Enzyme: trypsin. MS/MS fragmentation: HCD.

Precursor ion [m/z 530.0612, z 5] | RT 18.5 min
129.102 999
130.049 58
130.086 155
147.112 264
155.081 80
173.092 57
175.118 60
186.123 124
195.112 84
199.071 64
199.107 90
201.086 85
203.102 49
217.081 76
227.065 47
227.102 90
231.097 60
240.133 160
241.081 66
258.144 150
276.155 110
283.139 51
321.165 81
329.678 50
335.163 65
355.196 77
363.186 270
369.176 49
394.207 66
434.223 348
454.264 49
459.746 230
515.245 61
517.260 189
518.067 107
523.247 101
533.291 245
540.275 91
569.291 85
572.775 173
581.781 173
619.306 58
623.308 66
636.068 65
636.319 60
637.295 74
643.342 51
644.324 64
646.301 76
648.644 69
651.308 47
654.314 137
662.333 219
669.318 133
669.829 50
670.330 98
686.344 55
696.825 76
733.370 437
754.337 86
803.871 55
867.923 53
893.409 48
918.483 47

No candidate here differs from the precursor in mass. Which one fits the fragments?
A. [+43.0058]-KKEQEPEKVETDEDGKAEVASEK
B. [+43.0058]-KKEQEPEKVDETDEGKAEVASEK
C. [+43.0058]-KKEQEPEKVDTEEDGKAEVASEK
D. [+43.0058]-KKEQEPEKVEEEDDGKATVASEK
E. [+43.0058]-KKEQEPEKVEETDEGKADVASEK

Choice C, [+43.0058]-KKEQEPEKVDTEEDGKAEVASEK.

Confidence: confident, 99%
Explained peaks:
ion	m/z
y1-H2O	129.102
y1-NH3	130.086
y1	147.112
y3-H2O 2+	173.092
GK internal	186.123
DT-H2O internal	199.071
EP-CO internal	199.107
AE internal	201.086
TE-CO internal	203.102
DT internal	217.081
EP internal	227.102
TE internal	231.097
y2-H2O	258.144
y2	276.155
b5-NH3 2+	335.163
PEK internal	355.196
y3	363.186
y4	434.223
PEKV internal	454.264
y9 2+	459.746
KEQE internal	515.245
y10 2+	517.260
y5	533.291
b4-NH3	540.275
PEKVD internal	569.291
y11-H2O 2+	572.775
y11 2+	581.781
b10-NH3 2+	619.306
y12-H2O 2+	637.295
y6-H2O	644.324
y12 2+	646.301
y18 3+	654.314
y6	662.333
b5-NH3	669.318
b11-NH3 2+	669.829
b5	686.344
y13 2+	696.825
y7	733.370
y14 2+	754.337
y15 2+	803.871
y16 2+	867.923
b15 2+	893.409
y9	918.483